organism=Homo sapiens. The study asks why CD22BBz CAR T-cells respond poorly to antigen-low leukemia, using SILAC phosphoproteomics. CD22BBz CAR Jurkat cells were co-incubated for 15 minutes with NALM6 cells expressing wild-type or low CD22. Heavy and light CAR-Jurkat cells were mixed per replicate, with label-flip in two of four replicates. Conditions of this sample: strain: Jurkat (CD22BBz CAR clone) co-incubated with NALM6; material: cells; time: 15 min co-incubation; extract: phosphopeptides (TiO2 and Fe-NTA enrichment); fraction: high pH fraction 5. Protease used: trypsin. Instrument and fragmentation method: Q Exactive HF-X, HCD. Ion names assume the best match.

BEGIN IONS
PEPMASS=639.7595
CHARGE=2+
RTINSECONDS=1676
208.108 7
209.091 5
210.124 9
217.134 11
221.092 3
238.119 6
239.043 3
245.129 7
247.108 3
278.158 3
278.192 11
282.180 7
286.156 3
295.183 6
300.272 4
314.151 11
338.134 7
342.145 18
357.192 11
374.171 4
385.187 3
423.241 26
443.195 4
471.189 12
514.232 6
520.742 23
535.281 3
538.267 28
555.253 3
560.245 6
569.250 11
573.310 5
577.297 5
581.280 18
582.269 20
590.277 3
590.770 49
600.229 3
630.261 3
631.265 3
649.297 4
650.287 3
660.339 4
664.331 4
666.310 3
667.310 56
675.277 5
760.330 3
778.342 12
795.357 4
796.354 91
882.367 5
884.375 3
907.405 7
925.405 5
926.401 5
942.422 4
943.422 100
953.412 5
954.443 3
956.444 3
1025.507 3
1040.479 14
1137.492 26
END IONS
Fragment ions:
295.18: y2 +NR(+6)
423.24: y3 +Q
538.27: y4 +D
667.31: y5 +E
796.35: y6 +E
943.42: y7 +F
1040.48: y8 +P
520.74: y8^2+
239.04: b2 +AS(ph)
278.16: y2-NH3
649.30: y5-H2O
650.29: y5-NH3
778.34: y6-H2O
925.41: y7-H2O
926.40: y7-NH3
555.25: y9-H3PO4^2+
238.12: b3-H3PO4
385.19: b4-H3PO4
514.23: b5-H3PO4
590.77: precursor-H3PO4^2+
217.13: internal PF-CO
245.13: internal PF
374.17: internal PFE
Hits:
1) AS(ph)PFEEDQNR(+6)	confident, 99%
PTMs: phosphorylation on S2 and a heavy SILAC label on R10
Monoisotopic mass: 1277.5021 Da
Cleavages seen: 7 of 9
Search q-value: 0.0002
Species: Homo sapiens